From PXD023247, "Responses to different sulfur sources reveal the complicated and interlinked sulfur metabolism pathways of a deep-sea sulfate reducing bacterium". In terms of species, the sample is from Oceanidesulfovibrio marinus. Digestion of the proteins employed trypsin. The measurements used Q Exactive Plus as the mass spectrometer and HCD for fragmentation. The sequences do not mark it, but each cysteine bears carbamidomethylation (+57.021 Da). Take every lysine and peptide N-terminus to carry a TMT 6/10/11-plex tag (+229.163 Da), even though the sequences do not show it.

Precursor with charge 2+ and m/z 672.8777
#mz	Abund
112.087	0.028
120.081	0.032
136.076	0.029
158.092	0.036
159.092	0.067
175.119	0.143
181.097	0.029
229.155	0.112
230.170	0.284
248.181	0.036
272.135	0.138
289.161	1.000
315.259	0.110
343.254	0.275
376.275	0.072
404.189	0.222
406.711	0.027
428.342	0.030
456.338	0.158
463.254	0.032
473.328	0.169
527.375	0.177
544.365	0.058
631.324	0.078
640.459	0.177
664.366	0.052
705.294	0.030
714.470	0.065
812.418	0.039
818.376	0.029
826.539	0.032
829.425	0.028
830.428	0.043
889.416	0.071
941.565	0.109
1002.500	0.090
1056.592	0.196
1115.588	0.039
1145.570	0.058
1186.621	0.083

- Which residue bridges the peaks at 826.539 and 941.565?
  Gap of 115.026 observed, consistent with residue mass 115.027 for aspartate (D).

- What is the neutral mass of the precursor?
  First m/z − 1.00728, then × 2: 1343.741 Da.

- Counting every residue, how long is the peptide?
  It contains 9 residues.

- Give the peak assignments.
  m/z 175.119: y1 +R
m/z 289.161: y2 +N
m/z 404.189: y3 +D
m/z 705.294: y5 +WD
m/z 818.376: y6 +L
m/z 889.416: y7 +A
m/z 1002.500: y8 +I
m/z 343.254: b1 +L
m/z 456.338: b2 +I
m/z 527.375: b3 +A
m/z 640.459: b4 +L
m/z 826.539: b5 +W
m/z 941.565: b6 +D
m/z 1056.592: b7 +D
m/z 158.092: y1-NH3
m/z 272.135: y2-NH3
m/z 315.259: a1
m/z 428.342: a2
m/z 664.366: prec-NH3(2+)
m/z 112.087: immonium R-NH3
m/z 159.092: immonium W
m/z 230.170: cleaved tag

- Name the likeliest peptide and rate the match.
  LIALWDDNR
Confidence: 99%
Could also be: nothing close